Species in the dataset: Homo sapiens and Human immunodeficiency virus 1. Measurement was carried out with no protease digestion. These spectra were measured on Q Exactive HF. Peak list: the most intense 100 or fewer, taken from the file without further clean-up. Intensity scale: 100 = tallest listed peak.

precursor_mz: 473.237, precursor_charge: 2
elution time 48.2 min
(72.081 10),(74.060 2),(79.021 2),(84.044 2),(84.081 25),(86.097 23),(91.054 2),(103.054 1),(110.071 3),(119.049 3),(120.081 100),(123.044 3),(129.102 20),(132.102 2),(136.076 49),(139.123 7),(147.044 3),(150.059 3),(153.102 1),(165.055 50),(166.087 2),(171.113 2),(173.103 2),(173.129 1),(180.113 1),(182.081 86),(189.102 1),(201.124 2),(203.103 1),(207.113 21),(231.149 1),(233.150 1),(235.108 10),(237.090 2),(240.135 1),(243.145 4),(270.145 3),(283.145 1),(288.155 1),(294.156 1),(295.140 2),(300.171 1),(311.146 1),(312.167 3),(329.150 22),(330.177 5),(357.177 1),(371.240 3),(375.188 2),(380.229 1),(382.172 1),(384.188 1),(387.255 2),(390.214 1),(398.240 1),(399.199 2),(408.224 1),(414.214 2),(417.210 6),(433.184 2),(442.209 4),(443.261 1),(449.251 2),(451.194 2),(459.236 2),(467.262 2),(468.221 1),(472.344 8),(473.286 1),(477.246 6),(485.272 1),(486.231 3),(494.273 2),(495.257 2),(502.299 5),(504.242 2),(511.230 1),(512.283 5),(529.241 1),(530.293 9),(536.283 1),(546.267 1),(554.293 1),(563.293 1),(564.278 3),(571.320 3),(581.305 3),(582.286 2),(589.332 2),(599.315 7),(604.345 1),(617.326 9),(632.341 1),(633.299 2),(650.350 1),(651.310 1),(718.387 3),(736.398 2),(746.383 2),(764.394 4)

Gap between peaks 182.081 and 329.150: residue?
The residue matching the gap of 147.069 is phenylalanine (F), residue mass 147.068.

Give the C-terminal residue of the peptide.
Y = tyrosine.

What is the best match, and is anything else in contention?
GGKSSISFY, 99%

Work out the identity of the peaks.
182.081 y(1)+, 329.150 y(2)+, 243.145 b(3)+, 330.177 b(4)+, 417.210 b(5)+, 530.293 b(6)+, 617.326 b(7)+, 764.394 b(8)+, 312.167 b(4)-H2O+, 399.199 b(5)-H2O+, 512.283 b(6)-H2O+, 599.315 b(7)-H2O+, 746.383 b(8)-H2O+, 502.299 a(6)+, 589.332 a(7)+, 736.398 a(8)+, 173.129 internal SI-CO, 201.124 internal SI, 207.113 internal SF-CO, 235.108 internal SF, 270.145 internal SSI-H2O, 288.155 internal SSI, 375.188 internal SSIS, 84.081 K-NH3 immonium, 86.097 L/I immonium, 120.081 F immonium, 136.076 Y immonium

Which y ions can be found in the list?
y1 and y2.